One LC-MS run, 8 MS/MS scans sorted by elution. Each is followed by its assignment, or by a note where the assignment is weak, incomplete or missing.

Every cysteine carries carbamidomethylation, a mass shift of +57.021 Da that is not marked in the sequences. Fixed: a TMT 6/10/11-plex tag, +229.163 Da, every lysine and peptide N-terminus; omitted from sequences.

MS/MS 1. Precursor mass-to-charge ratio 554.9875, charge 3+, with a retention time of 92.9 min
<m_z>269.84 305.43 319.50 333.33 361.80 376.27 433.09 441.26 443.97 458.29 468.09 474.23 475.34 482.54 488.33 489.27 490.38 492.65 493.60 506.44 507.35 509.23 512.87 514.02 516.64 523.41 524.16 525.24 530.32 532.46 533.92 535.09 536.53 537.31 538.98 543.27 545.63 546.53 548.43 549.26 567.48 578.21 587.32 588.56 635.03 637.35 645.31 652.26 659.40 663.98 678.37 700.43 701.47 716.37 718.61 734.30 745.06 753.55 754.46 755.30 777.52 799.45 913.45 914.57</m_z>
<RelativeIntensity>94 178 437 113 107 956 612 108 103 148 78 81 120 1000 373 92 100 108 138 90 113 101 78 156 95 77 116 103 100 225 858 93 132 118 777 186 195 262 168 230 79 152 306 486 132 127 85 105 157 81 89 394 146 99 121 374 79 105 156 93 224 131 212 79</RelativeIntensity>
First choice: GHNVINVIVPESR - near certain, 99%
Modifications: only the fixed ones
Molecular formula: C70[13C]4H124N21[15N]O21
Monoisotopic mass: 1661.9416 Da
Intensity explained: 42%
Backbone bonds with an ion: 8 of 12
Measured neutral mass: 1661.941 Da
Stretches of unproven order: G1-N3, P10-S12
Peak labels: 488.33 y4, 587.32 y5, 700.43 y6, 799.45 y7, 913.45 y8, 514.02 y9++, 269.84 b3++, 637.35 b4, 319.50 b4++, 433.09 b6++, 482.54 b7++, 538.98 b8++, 588.56 b9++, 745.06 b12++, 549.26 parent-H2O+++, 489.27 y4 iso1, 914.57 y8 iso1

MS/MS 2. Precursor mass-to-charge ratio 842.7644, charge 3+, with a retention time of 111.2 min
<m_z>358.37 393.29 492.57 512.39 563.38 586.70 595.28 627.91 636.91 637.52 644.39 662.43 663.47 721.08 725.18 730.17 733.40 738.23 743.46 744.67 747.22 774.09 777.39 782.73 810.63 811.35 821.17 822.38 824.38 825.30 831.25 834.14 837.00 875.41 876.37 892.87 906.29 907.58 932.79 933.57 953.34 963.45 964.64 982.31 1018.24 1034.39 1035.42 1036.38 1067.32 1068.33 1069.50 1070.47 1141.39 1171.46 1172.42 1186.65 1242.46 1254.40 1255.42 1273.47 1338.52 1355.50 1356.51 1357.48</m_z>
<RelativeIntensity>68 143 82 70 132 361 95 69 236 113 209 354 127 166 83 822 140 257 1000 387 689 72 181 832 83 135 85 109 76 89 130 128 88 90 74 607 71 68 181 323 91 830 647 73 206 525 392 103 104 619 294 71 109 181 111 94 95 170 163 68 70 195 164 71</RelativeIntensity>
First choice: QQSAVPLDGETHAGEDVAVFAR - near certain, 99%
Modifications: only the fixed ones
Molecular formula: C106[13C]4H173N30[15N]O37
Monoisotopic mass: 2525.2713 Da
Intensity explained: 77%
Backbone bonds with an ion: 15 of 21
Measured neutral mass: 2525.271 Da
Stretches of unproven order: Q2-V5, P6-L7, G9-E10, A21-R22
Peak labels: 393.29 y3, 563.38 y5, 662.43 y6, 777.39 y7, 906.29 y8, 963.45 y9, 1034.39 y10, 1171.46 y11, 586.70 y11++, 636.91 y12++, 730.17 y14++, 892.87 y17++, 595.28 y17+++, 358.37 b1, 743.46 b5, 953.34 b7, 1068.33 b8, 1355.50 b11, 747.22 b12++, 782.73 b13++, 811.35 b14++, 875.41 b15++, 982.31 b17++, 1018.24 b18++, 1067.32 b19++, 1141.39 b20++, 822.38 b6-H2O, 1338.52 b11-NH3, 644.39 b4 or y6-H2O, 932.79 b16++ or y18-H2O++, 837.00 parent-H2O+++, 663.47 y6 iso1, 964.64 y9 iso1, 1035.42 y10 iso1, 1069.50 b8 iso1, 1172.42 y11 iso1, 1356.51 b11 iso1

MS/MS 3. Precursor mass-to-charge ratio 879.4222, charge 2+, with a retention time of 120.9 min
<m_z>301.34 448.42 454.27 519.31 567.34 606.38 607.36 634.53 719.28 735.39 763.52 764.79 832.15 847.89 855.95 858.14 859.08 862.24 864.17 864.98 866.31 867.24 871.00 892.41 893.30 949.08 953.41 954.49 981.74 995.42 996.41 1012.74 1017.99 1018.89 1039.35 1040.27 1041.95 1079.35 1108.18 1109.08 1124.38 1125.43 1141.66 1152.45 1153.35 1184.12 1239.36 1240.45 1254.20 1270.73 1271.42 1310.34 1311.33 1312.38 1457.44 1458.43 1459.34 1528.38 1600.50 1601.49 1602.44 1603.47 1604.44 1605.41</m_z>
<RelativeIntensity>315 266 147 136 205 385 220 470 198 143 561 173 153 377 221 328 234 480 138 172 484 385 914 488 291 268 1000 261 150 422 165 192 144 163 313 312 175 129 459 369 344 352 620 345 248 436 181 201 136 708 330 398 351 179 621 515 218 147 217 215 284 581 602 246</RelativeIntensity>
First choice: AFGEEEFLSSCPR - near certain, 99%
Modifications: only the fixed ones
Molecular formula: C74[13C]4H117N18[15N]O25S
Monoisotopic mass: 1756.8293 Da
Intensity explained: 34%
Backbone bonds with an ion: 8 of 12
Measured neutral mass: 1756.830 Da
Stretches of unproven order: G3-E4, S10-R13
Peak labels: 519.31 y4, 606.38 y5, 719.28 y6, 866.31 y7, 995.42 y8, 1124.38 y9, 1310.34 y11, 1457.44 y12, 301.34 b1, 448.42 b2, 763.52 b5, 892.41 b6, 1039.35 b7, 1152.45 b8, 1239.36 b9, 735.39 a5, 893.30 b6 iso1, 996.41 y8 iso1, 1153.35 b8 iso1, 1311.33 y11 iso1, 1458.43 y12 iso1

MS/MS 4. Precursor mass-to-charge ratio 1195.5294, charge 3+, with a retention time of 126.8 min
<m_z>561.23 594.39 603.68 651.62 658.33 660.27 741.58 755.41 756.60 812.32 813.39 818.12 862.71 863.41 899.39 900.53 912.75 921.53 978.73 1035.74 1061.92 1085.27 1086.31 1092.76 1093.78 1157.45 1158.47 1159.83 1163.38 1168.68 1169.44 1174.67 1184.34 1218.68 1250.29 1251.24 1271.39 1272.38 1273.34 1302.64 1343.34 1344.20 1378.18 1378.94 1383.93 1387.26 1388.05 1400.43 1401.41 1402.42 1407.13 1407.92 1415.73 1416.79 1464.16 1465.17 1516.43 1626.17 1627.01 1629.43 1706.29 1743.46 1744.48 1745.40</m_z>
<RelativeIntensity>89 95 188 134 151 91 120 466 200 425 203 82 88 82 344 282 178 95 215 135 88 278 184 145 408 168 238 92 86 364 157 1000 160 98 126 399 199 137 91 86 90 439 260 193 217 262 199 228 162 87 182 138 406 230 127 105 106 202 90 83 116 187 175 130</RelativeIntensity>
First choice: GFTM[Oxidation]IGEHSIYCTVNNDEGEWSGPPPECR - near certain, 99%
Modifications: oxidation on M4
Molecular formula: C150[13C]4H227N40[15N]O52S3
Monoisotopic mass: 3583.5645 Da
Intensity explained: 46%
Backbone bonds with an ion: 14 of 28
Measured neutral mass: 3583.566 Da
Stretches of unproven order: G1-E7, H8-Y11, C12-V14, G19-E20, P26-E27, C28-R29
Peak labels: 561.23 y4, 658.33 y5, 755.41 y6, 812.32 y7, 899.39 y8, 1085.27 y9, 1271.39 y11, 1400.43 y12, 1629.43 y14, 1743.46 y15, 1302.64 y22++, 741.58 b11++, 921.53 b14++, 978.73 b15++, 1035.74 b16++, 1092.76 b17++, 1157.45 b18++, 1387.26 b22++, 1415.73 b23++, 1464.16 b24++, 1626.17 b27++, 1378.18 b22-H2O++, 756.60 y6 iso1, 813.39 y7 iso1, 1086.31 y9 iso1, 1272.38 y11 iso1, 1401.41 y12 iso1, 1744.48 y15 iso1

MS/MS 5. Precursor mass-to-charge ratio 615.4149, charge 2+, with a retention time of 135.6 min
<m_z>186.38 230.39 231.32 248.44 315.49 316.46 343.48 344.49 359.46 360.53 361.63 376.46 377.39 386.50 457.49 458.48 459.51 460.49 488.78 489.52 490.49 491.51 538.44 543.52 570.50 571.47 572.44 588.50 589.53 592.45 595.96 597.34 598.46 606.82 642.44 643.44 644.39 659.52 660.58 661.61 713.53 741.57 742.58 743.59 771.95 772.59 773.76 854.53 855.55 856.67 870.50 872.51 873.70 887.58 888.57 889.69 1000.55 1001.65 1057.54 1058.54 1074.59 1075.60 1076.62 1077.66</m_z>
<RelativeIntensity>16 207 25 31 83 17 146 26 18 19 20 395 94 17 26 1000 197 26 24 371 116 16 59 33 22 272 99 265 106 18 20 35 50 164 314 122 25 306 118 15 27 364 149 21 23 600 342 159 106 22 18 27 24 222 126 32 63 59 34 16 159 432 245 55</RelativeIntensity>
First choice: LDLAVIK - near certain, 99%
Modifications: only the fixed ones
Molecular formula: C52[13C]8H106N10[15N]2O14
Monoisotopic mass: 1228.8161 Da
Intensity explained: 76%
Backbone bonds with an ion: 6 of 6
Measured neutral mass: 1228.815 Da
Stretches of unproven order: none
Peak labels: 376.46 y1, 489.52 y2, 588.50 y3, 659.52 y4, 772.59 y5, 887.58 y6, 343.48 b1, 458.48 b2, 571.47 b3, 642.44 b4, 741.57 b5, 854.53 b6, 570.50 y3-H2O, 315.49 a1, 543.52 a3, 713.53 a5, 606.82 parent-H2O++, 377.39 y1 iso1, 459.51 b2 iso1, 490.49 y2 iso1, 572.44 b3 iso1, 589.53 y3 iso1, 643.44 b4 iso1, 660.58 y4 iso1, 742.58 b5 iso1, 773.76 y5 iso1, 855.55 b6 iso1, 888.57 y6 iso1

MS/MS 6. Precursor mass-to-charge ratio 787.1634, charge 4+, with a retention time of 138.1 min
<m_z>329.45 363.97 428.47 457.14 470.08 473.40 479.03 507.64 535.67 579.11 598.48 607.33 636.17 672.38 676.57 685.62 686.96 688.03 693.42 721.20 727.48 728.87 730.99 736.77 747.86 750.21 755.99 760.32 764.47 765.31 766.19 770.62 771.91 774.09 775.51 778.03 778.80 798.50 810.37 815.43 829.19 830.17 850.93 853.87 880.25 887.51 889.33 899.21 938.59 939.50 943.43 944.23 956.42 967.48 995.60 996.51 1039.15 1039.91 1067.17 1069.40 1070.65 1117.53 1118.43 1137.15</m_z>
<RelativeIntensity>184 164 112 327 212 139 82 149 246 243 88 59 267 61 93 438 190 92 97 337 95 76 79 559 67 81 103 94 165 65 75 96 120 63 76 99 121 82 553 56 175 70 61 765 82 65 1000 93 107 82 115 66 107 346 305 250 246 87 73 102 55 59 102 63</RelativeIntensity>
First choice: VPEDQTGLSGGVASFVCQATGEPKPR - near certain, 99%
Modifications: only the fixed ones
Molecular formula: C130[13C]8H223N35[15N]2O44S
Monoisotopic mass: 3144.6279 Da
Intensity explained: 56%
Backbone bonds with an ion: 13 of 25
Measured neutral mass: 3144.624 Da
Stretches of unproven order: V1-Q5, T6-G7, G10-V12, C17-A19, P23-R26
Peak labels: 363.97 y4++, 428.47 y5++, 457.14 y6++, 736.77 y11++, 810.37 y12++, 853.87 y13++, 889.33 y14++, 995.60 y17++, 1039.15 y18++, 730.99 y19+++, 798.50 b5, 956.42 b7, 1069.40 b8, 685.62 b12++, 721.20 b13++, 764.47 b14++, 887.51 b16++, 1067.17 b19++, 1117.53 b20++, 1137.15 b21-H2O++, 938.59 y15++ or b7-H2O, 967.48 b17++ or y16++

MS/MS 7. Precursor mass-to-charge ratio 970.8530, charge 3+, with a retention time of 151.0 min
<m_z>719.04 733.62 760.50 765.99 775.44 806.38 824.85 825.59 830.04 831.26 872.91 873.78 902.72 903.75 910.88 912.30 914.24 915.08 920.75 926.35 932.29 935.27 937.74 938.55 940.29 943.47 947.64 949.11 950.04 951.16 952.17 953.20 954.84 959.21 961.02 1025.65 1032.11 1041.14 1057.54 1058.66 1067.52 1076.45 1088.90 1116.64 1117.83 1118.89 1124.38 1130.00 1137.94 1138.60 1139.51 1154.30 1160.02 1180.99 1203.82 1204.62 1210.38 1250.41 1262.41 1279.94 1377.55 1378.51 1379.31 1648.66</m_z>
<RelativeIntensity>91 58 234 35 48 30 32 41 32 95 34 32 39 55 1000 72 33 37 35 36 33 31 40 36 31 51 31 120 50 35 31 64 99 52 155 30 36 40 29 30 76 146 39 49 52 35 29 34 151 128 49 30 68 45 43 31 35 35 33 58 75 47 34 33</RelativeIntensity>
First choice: VIPDDLAQQNLIVSNTEAPGDDK - toss-up, 60%
Measured neutral mass: 2909.537 Da
Peak labels: 760.50 y5, 831.26 y6, 1262.41 y10, 719.04 b11++, 1648.66 b13, 1076.45 b18++

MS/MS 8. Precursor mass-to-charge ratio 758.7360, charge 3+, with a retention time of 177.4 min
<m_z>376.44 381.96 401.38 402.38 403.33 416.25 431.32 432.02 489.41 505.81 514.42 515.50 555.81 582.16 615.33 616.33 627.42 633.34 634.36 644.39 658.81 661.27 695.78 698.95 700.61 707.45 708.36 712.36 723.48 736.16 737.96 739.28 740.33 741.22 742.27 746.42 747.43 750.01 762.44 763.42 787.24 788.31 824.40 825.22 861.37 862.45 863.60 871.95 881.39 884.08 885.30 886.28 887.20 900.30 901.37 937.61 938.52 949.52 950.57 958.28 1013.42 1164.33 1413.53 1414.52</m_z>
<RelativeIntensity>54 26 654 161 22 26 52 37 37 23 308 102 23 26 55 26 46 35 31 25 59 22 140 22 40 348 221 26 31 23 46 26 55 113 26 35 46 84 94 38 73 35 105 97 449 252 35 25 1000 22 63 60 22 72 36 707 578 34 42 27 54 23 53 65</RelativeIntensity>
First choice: GQEAFVPGFNIEELLPER - very likely, 90%
Modifications: only the fixed ones
Molecular formula: C101[13C]4H161N24[15N]O31
Monoisotopic mass: 2273.1895 Da
Intensity explained: 63%
Backbone bonds with an ion: 8 of 17
Measured neutral mass: 2273.186 Da
Stretches of unproven order: G1-A4, G8-I11, P16-R18
Peak labels: 401.38 y3, 514.42 y4, 627.42 y5, 658.81 y11++, 707.45 y12++, 615.33 b4, 762.44 b5, 861.37 b6, 695.78 b11++, 824.40 b13++, 881.39 b14++, 937.61 b15++, 402.38 y3 iso1, 515.50 y4 iso1, 616.33 b4 iso1, 763.42 b5 iso1, 862.45 b6 iso1

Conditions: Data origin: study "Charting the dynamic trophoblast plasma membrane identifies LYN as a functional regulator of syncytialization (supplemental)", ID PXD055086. In terms of species, the sample is from Homo sapiens. The study maps how the plasma membrane proteome of placental cytotrophoblasts changes as they fuse into syncytiotrophoblast. It uses peroxidase-catalyzed proximity biotinylation, streptavidin enrichment and quantitative proteomics across differentiation. This supplemental deposit holds a single run. Proximity-labelled cells lysed, methanol-precipitated, reduced/alkylated, biotinylated proteins enriched on streptavidin agarose, on-bead trypsin digestion, TMT10plex labelling, pooled, desalted; LC-MS/MS on Orbitrap Fusion Lumos. The digest was prepared with trypsin. Acquired on Orbitrap Fusion Lumos with CID. The fragment scans are low resolution (about ±0.5 m/z).